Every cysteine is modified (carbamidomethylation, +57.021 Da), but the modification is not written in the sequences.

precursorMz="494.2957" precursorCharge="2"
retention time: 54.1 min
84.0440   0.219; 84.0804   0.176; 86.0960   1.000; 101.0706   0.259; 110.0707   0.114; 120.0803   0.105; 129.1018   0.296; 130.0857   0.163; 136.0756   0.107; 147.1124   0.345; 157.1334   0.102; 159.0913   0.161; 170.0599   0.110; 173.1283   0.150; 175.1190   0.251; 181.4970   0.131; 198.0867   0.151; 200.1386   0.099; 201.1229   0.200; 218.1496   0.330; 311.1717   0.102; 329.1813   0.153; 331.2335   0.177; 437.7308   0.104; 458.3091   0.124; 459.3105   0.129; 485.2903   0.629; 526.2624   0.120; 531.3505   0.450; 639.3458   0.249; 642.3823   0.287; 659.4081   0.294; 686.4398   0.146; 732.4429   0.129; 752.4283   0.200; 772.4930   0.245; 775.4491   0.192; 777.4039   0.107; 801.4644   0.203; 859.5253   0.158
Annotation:
y1: 147.1124
y2: 218.1496
y3: 331.2335
y5: 531.3505
y6: 659.4081
y7: 772.4930
y8: 859.5253
b3: 329.1813
y1-18: 129.1018
y1-17: 130.0857
y2-18: 200.1386
y2-17: 201.1229
y6-17: 642.3823
b2-18: 198.0867
b3-18: 311.1717
b5-18: 526.2624
b6-18: 639.3458
b7-18: 752.4283
a1: 101.0706
prec-18^2: 485.2903
imm. Q-17: 84.0440
imm. K-17: 84.0804
imm. L/I: 86.0960
Peptide call: QSLQSLLAK [99%]
Modifications: none | Formula: C43H78N12O14 | Theoretical neutral mass: 986.5760 Da | Mass error: +0.8 ppm | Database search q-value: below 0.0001 | Organism: Toxoplasma gondii | Measured neutral mass: 986.577 Da

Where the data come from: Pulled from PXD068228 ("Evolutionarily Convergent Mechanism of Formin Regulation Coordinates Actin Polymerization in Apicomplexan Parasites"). Species: Toxoplasma gondii ME49. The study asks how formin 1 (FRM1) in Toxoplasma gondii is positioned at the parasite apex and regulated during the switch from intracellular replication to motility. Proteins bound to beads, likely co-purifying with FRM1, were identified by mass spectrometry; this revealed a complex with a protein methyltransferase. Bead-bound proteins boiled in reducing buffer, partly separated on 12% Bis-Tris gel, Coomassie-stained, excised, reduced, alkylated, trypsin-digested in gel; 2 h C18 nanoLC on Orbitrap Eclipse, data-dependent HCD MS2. Sample conditions: strain: ME49; extract: in-gel tryptic digest. The sample was digested using trypsin. The instrument in this experiment was Orbitrap Eclipse.